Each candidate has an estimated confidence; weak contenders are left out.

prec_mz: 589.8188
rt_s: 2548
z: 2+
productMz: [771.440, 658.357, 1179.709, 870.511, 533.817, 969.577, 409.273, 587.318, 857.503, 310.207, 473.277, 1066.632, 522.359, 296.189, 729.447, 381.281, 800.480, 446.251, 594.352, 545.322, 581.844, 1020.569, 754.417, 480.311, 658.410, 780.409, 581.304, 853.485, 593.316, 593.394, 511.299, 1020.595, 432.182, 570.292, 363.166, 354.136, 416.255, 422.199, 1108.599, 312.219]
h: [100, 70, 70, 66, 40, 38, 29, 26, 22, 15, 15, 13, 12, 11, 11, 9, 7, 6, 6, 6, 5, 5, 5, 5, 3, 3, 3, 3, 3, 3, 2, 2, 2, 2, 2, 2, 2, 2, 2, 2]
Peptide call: ASYGAALVELGK
Est. probability: 90%
Runners-up: none in contention
Mods: none
Molecular formula: C53H87N13O17
Calculated mass: 1177.6343 Da
Measured neutral mass: 1177.623 Da
Order not fixed by the main ion series: A1-S2, E9-K12
Fragment matches: 857.503 -> y9, 729.447 -> y7, 800.480 -> y8, 446.251 -> y4, 545.322 -> y5, 1020.569 -> y10, 658.410 -> y6, 581.304 -> precursor-NH3²⁺, 432.182 -> b5-H2O
Probably mixed in: LPVVLANGQIR (2+), giving 473.277 -> y4, 522.359 -> b5, 593.394 -> b6, 658.357 -> y6, 771.440 -> y7, 870.511 -> y8, 969.577 -> y9, 1066.632 -> y10

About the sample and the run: Peptides were generated by digestion with trypsin.